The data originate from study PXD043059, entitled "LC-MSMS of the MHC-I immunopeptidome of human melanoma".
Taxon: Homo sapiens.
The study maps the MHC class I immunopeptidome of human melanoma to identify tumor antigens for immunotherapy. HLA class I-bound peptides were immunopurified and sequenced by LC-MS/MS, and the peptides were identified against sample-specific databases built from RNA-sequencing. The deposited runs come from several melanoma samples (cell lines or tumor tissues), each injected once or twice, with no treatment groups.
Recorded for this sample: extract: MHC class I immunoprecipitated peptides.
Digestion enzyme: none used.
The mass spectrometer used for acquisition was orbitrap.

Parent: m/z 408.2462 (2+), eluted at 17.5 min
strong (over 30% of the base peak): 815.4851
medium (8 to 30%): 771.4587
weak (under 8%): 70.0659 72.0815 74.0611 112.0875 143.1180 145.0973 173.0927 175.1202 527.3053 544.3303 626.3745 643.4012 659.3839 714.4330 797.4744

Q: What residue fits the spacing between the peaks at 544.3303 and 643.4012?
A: Observed 99.0709, residue mass 99.0684, matched to valine (V).

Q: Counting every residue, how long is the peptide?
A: The peptide is 8 residues long.

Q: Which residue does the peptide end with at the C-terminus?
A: Arginine (R)

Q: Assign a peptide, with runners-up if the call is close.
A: TAVGVRGR [secure, 99%]

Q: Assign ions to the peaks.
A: imm V at 72.0815, a1 at 74.0611, imm R-17 at 112.0875, a2 at 145.0973, b2 at 173.0927, y1 at 175.1202, y5-17 at 527.3053, y5 at 544.3303, y6-17 at 626.3745, y6 at 643.4012, y7 at 714.4330, precursor at 815.4851